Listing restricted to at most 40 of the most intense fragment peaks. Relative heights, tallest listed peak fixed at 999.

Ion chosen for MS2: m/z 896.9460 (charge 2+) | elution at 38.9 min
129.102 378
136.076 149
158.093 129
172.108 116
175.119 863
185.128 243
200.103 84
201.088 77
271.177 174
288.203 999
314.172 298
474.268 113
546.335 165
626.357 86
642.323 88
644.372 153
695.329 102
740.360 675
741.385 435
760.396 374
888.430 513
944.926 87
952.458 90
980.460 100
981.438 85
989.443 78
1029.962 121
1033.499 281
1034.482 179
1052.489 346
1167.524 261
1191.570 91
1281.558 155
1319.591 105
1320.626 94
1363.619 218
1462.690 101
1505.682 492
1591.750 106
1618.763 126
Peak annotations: y1 = 175.119, y2 = 288.203, y4 = 474.268, y7 = 760.396, y9 = 1052.489, y10 = 1167.524, y13++ = 740.360, b2 = 185.128, b3 = 314.172, b6 = 626.357, b7 = 741.385, b9 = 1033.499, b11 = 1191.570, b14 = 1505.682, b15 = 1618.763, y1-NH3 = 158.093, y2-NH3 = 271.177, y9-H2O = 1034.482, y12-NH3 = 1363.619, y13-NH3 = 1462.690, y14-NH3 = 1591.750, prec-NH3++ = 888.430, int. AQ-CO = 172.108, int. AQ = 200.103, int. AE = 201.088, imm Y = 136.076
Plausible peptides:
#1 LAEVGRDYESAQGEIR [near certain, 99%]
Backbone bonds with an ion: 9 of 15
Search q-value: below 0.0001
Source protein: Uveal autoantigen with coiled-coil domains and ankyrin repeats (Uaca, Q8CGB3)
Position in protein: 655-670
Species: Mus musculus
Residues the ladder does not order: L1-A2, V4-R6, Y8-E9, S10-A11, G13-E14

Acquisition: Material from Mus musculus was analysed. The study asks how the Xist-binding protein SPEN mediates gene silencing during X-chromosome loss of activity in mouse embryos and embryonic stem cells. Proteomics after GFP-trap pull-down from nuclear extracts was used to identify protein partners of SPEN's SPOC domain. Sample conditions: material: nuclear extract; extract: GFP-trap immunoprecipitate. Digestion of the proteins employed trypsin. Note that the data were acquired on Q Exactive HF-X with HCD fragmentation.